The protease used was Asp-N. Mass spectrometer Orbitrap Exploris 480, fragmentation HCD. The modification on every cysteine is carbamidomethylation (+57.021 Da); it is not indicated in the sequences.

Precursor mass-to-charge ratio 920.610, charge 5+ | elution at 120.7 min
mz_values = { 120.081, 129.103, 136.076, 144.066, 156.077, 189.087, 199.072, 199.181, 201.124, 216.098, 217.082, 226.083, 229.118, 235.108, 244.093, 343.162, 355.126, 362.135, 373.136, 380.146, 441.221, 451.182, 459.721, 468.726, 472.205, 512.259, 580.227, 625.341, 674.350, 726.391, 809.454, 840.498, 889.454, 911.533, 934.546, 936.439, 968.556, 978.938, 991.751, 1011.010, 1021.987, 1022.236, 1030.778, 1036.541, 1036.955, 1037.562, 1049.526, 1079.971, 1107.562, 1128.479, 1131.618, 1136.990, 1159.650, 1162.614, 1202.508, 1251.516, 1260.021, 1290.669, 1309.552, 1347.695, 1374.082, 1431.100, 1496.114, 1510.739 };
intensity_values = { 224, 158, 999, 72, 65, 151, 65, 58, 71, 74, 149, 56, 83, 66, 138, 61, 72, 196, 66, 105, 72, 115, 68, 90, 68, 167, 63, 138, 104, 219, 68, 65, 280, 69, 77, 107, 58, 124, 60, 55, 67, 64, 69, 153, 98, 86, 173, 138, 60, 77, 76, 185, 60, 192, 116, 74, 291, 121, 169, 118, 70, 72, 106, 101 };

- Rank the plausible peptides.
  DTYAEVTRLLQGYVENEVDMNSDGTCKENCAFYTLAERH [90%]

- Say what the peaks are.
  immonium F 120.081
immonium Y 136.076
y1 156.077
a2 189.087
b2-H2O 199.072
int. VT 201.124
int. EN-CO 216.098
b2 217.082
int. EN-H2O 226.083
int. EV 229.118
int. YA 235.108
int. EN 244.093
int. VEN 343.162
int. ENE-H2O 355.126
b3-H2O 362.135
int. ENE 373.136
b3 380.146
y3 441.221
b4 451.182
b8-H2O^2 459.721
b8^2 468.726
int. VENE 472.205
y4 512.259
b5 580.227
y5 625.341
b12^2 674.350
y6 726.391
y7 889.454
b8 936.439
y16^2 978.938
b9 1049.526
y18^2 1079.971
y9 1107.562
y19-NH3^2 1128.479
y19^2 1136.990
b10 1162.614
y20^2 1202.508
y21-NH3^2 1251.516
y21^2 1260.021
b11 1290.669
y22^2 1309.552
b12 1347.695
y23^2 1374.082
y24^2 1431.100

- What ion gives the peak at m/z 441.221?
  Ion: y3. m/z: 441.221. Corresponds to the last 3 residues (ERH), charge 1+.

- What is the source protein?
  Uncharacterized protein LOC113498483 isoform X1 (LOC113498483, A0A7E5W108), residues 288 to 326.